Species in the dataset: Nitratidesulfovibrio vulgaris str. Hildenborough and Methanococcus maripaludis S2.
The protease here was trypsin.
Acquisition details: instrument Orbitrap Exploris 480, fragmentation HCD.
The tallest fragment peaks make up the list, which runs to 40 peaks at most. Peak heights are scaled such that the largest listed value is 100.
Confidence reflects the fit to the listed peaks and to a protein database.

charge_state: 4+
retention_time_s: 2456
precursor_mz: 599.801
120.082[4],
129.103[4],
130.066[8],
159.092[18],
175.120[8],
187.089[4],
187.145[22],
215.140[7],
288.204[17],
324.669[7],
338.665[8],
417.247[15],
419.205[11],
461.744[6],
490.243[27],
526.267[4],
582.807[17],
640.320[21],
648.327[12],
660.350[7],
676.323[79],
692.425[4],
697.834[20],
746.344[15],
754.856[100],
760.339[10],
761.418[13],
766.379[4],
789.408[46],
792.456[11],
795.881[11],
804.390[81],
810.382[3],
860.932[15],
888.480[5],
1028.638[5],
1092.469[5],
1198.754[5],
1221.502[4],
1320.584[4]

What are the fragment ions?
754.856 = y12(2+); 804.390 = y13(2+); 676.323 = b5; 789.408 = b6; 490.243 = b4; 640.320 = y10(2+); 697.834 = y11(2+); 159.092 = imm(W); 582.807 = y9(2+); 288.204 = y2; 746.344 = y12-17(2+); 417.247 = y3; 860.932 = y14(2+); 761.418 = a6; 648.327 = a5; 795.881 = y13-17(2+); 419.205 = b3; 338.665 = b5(2+); 175.120 = y1; 461.744 = y7(2+); 888.480 = b7; 526.267 = y8(2+); 766.379 = y6; 120.082 = imm(F)

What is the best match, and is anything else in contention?
RFDAWIVNDDLERAYDELR
Confidence in the match: high

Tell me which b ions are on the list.
b3, b4, b5, b6 and b7.

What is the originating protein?
Guanylate kinase (gmk, Q72DM9, Nitratidesulfovibrio vulgaris), residues 163 to 181.

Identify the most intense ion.
m/z 754.856 is identified as y12(2+), representing the last 12 residues (NDDLERAYDELR), charge 2+.